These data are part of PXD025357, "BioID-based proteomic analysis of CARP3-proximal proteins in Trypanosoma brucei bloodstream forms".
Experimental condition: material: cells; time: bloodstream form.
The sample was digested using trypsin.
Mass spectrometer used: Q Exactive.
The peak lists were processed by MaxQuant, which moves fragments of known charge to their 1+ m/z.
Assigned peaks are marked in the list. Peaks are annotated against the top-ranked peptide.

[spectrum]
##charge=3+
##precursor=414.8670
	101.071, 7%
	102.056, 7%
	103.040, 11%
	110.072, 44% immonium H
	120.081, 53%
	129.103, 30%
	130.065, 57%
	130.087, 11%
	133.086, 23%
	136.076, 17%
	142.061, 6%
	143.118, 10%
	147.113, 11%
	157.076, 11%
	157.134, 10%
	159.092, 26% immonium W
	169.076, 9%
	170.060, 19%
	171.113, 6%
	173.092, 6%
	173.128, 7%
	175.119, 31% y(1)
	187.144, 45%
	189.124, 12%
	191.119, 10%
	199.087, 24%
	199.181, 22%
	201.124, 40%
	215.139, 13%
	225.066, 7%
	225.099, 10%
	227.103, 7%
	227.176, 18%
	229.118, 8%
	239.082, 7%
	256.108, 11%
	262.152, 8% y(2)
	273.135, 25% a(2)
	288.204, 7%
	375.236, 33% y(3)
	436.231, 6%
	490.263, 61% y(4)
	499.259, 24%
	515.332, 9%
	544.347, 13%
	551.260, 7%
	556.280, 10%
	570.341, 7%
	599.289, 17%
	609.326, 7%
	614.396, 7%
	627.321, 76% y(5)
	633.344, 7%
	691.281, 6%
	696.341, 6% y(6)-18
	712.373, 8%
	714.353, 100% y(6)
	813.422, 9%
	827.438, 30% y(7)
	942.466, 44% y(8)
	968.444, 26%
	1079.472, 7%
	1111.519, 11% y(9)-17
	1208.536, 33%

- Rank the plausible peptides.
  NWDISHDLSR
How sure: confident, 99%

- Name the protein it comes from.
  Protein kinase, putative (Tb11.01.5650, Q382D0), residues 253 to 262.

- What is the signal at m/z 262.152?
  It is y(2) at m/z 262.152: the last 2 residues (SR), charge 1+.

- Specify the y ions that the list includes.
  y1, y2, y3, y4, y5, y6, y7 and y8.